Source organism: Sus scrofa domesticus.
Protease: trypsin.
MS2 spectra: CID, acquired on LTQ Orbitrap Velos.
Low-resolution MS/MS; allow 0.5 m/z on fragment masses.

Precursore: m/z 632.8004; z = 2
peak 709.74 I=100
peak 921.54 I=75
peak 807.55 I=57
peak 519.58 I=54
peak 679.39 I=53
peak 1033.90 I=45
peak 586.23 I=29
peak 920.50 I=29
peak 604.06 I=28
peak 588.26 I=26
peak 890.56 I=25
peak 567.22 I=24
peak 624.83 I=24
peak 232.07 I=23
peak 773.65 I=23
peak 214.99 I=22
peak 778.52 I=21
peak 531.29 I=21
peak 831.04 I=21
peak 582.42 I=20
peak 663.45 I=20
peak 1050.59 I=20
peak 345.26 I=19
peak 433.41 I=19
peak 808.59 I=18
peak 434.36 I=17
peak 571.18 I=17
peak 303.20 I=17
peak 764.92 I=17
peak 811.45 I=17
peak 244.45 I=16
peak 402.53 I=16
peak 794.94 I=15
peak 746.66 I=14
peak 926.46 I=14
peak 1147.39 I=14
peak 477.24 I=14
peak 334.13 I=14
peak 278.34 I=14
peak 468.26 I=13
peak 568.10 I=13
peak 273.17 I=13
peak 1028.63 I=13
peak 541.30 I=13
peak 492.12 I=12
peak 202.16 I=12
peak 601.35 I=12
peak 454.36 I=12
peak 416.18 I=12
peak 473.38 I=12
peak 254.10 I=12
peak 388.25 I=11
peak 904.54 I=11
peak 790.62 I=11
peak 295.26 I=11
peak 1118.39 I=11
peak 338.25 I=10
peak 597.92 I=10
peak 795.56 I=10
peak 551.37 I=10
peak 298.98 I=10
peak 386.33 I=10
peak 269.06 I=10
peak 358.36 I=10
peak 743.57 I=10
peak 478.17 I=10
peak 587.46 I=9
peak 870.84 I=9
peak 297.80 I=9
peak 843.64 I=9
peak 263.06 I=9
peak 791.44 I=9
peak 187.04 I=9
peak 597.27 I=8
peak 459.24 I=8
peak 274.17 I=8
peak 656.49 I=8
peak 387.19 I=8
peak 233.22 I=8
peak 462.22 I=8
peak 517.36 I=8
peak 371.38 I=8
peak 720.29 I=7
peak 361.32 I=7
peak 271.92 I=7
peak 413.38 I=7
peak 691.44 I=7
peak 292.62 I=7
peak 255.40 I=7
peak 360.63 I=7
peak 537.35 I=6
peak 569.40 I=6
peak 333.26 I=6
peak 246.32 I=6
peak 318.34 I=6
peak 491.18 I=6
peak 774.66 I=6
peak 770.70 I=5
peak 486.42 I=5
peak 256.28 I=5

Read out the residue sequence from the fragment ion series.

The precursor has m/z 632.8004 and charge 2+, which gives a neutral mass of 1263.586 Da.

From a start of water plus a proton (19.018), the y ions read from the C-terminal end:
y2 333.26: +314.24 = tentatively K/Q + W, order unknown
y3 519.58: +186.32 = W
y4 679.39: +159.81 = C(+57.02)
y5 807.55: +128.16 = K/Q
y6 920.50: +112.95 = L/I
y7 1033.90: +113.40 = L/I
From the end of the y ladder to the whole peptide (MH+): 230.69 = tentatively A + C(+57.02), order unknown

The b-ion series, read from the N-terminus, with a start of 1.007 (one proton):
b2 232.07: +231.06 = tentatively A + C(+57.02), order unknown
b3 345.26: +113.19 = L/I
b5 586.23: +240.97 = tentatively K/Q + L/I, order unknown
b 1118.39: +532.16 = a gap, not read here
MH+ less water exceeds the last b ion by 128.19, corresponding to K/Q

The complement of y 333.26 lies 186.05 from b 1118.39: W

These singly charged ions give only part of the sequence: {231.06}LL(K/Q)C(+57.02)WW(K/Q). Each L may be isoleucine.

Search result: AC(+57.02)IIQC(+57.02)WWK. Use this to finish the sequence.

231.06: AC(+57.02), 231.068 by calculation
Its calculated mass is 1263.589 Da, and the precursor gives 1263.586.

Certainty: 99%
Peak annotations:
232.07  b2
333.26  y2
345.26  b3
517.36  y7^2
519.58  y3
569.40  b5-NH3
586.23  b5
679.39  y4
807.55  y5
808.59  y5 iso1
920.50  y6
1033.90  y7
1118.39  b8